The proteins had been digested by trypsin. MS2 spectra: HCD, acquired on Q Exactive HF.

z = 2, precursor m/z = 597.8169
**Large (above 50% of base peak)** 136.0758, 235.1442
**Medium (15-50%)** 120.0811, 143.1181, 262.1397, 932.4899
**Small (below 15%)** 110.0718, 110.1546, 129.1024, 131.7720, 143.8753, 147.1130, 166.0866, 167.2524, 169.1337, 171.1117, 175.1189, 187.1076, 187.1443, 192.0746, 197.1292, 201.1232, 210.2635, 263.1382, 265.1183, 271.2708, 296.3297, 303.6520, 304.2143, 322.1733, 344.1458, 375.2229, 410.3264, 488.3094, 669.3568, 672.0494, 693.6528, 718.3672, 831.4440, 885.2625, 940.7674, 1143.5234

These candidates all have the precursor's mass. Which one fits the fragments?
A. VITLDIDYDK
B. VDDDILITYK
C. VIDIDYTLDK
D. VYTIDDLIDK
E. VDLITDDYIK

Candidate D: VYTIDDLIDK.

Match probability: 99%
Fragment matches:
136.08: immonium Y
235.14: a2
932.49: y8
262.14: y2
147.11: y1
831.44: y7
129.10: y1-H2O
263.14: b2
718.37: y6
344.15: int. IDD
265.12: int. YT
488.31: y4
375.22: y3